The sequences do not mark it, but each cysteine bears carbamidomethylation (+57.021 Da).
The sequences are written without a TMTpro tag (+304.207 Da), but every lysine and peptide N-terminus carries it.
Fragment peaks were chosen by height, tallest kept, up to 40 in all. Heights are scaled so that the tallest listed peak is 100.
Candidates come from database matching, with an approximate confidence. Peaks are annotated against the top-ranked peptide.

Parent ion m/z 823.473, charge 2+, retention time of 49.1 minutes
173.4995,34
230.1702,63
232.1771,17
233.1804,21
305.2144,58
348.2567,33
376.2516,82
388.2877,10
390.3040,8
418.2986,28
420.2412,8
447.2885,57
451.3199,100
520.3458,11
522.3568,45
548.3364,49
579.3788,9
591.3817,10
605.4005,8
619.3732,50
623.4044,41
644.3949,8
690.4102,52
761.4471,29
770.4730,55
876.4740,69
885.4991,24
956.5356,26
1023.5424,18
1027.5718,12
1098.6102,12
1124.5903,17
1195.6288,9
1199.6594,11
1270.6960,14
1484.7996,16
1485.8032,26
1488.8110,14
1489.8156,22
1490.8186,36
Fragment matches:
mz,ion
451.3199,y1
522.3568,y2
623.4044,y3
770.4730,y4
885.4991,y5
956.5356,y6
1027.5718,y7
1098.6102,y8
1199.6594,y9
1270.6960,y10
376.2516,b1
447.2885,b2
548.3364,b3
619.3732,b4
690.4102,b5
761.4471,b6
876.4740,b7
1023.5424,b8
1124.5903,b9
1195.6288,b10
348.2567,a1
520.3458,a3
591.3817,a4
305.2144,whole tag
Top candidate: AATAAADFTAK 99%
Modified residues: only the fixed ones
Calculated mass: 1644.9332 Da
Cleavages seen: 10 of 10
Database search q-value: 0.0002
Precursor neutral mass: 1644.931 Da
Stretches of unproven order: none

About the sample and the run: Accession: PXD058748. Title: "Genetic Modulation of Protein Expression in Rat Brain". The analysed material came from Rattus norvegicus. Experimental condition: material: whole brain. enzyme=trypsin. Fragmentation: HCD; instrument: Orbitrap Fusion.